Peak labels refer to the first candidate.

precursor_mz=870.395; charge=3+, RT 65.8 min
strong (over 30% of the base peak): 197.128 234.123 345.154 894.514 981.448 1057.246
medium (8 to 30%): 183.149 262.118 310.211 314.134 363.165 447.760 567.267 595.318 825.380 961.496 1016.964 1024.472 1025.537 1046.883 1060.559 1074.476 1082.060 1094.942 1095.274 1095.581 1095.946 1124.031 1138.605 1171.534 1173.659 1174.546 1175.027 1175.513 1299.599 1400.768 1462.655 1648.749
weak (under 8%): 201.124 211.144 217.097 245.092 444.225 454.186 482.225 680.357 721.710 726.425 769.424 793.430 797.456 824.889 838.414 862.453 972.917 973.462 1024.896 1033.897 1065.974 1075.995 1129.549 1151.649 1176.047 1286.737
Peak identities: 595.318 y4 | 838.414 y6 | 1024.472 y8 | 1171.534 y9 | 1299.599 y10 | 1462.655 y11 | 1648.749 y13 | 824.889 y13²⁺ | 981.448 y16²⁺ | 1016.964 y17²⁺ | 1074.476 y18²⁺ | 1124.031 y19²⁺ | 1174.546 y20²⁺ | 262.118 b2 | 363.165 b3 | 972.917 y16-NH3²⁺ | 1065.974 y18-NH3²⁺ | 245.092 b2-NH3 | 345.154 b3-H2O | 444.225 b4-H2O | 234.123 a2 | 314.134 internal PTD
Match: NFTVDAPTDSVYQFEGQDYREK
Reliability: 0.99
Mods: none
Chemical formula: C115H165N29O41
Calculated mass: 2608.1718 Da
Source protein: Chromatin-remodeling complex ATPase chain Iswi (A0A7M7T655)
Location: 668-689
Organism: Nasonia vitripennis
Neutral mass: 2608.163 Da
Order not shown by the fragments: N1-F2, P7-D9, S10-V11, E15-G16, Q17-D18, Y19-K22

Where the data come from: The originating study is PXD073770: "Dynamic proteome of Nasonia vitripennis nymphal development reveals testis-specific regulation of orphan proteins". The biological material was derived from Nasonia vitripennis. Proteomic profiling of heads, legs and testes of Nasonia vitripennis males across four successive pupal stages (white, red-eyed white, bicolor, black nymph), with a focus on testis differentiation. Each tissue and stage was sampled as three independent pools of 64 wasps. Protease for the digest: trypsin. MS used: Q Exactive HF.